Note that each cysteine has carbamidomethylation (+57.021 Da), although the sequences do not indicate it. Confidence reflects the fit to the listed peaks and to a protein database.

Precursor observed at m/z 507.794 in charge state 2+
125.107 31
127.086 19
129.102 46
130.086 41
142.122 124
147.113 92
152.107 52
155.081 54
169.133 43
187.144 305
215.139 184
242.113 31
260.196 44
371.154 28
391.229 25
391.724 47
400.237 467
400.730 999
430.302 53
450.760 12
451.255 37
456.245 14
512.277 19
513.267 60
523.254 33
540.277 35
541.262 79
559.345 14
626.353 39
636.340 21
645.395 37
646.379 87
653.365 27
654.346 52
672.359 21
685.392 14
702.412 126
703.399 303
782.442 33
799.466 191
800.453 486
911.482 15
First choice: LTPGSQ[+0.9840]GLLK
Reliability: 99%
Next best: none close
Modified residues: deamidation on Q6
Calculated monoisotopic mass: 1013.5757 Da
Backbone bonds with an ion: 8 of 9
Organism: Homo sapiens
Residues whose order the peaks leave open: G7-L8
Labelled peaks:
147.113 → y1
260.196 → y2
430.302 → y4
559.345 → y5
646.379 → y6
703.399 → y7
800.453 → y8
400.730 → y8^2
451.255 → y9^2
215.139 → b2
456.245 → b5
129.102 → y1-H2O
130.086 → y1-NH3
685.392 → y7-H2O
782.442 → y8-H2O
391.724 → y8-H2O^2
187.144 → a2
127.086 → internal PG-CO
155.081 → internal PG
242.113 → internal PGS
371.154 → internal PGSQ[+0.9840]
541.262 → internal PGSQ[+0.9840]GL

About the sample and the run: The sample was sourced from Homo sapiens. Enzymatic digestion was performed using trypsin. Which fragmentation method? HCD.